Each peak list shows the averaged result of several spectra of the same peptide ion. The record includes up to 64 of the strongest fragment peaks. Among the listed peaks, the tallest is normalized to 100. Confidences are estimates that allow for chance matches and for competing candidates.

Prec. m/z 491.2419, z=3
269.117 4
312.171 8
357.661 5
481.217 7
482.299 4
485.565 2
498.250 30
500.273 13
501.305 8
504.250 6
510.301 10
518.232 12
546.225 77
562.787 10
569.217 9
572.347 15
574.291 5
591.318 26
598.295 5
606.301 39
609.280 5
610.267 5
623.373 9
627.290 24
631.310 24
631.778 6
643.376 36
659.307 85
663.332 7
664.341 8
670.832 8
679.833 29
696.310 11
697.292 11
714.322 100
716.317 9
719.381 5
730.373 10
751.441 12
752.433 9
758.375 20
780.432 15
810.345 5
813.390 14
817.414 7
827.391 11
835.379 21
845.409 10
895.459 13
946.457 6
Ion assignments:
312.17: y2
357.66: y5^2
481.22: y3-17
485.57: precursor-17^3
498.25: y3
518.23: a4
546.23: b4
609.28: y4-18
610.27: y4-17
627.29: y4
631.31: a5
659.31: b5
670.83: y10^2
696.31: y5-18
697.29: y5-17
714.32: y5
730.37: a6
758.38: b6
813.39: y6
817.41: a7
827.39: b7-18
845.41: b7
Candidate: MREEIVSEWHR
How sure: very strong
Mods: none
Molecular formula: C63H98N20O19S
Share of listed intensity explained: 59%
Backbone bonds with an ion: 7 of 10
Residues whose order the peaks leave open: R2-E4, H10-R11

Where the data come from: Species: Zea mays. Which fragmentation method? CID.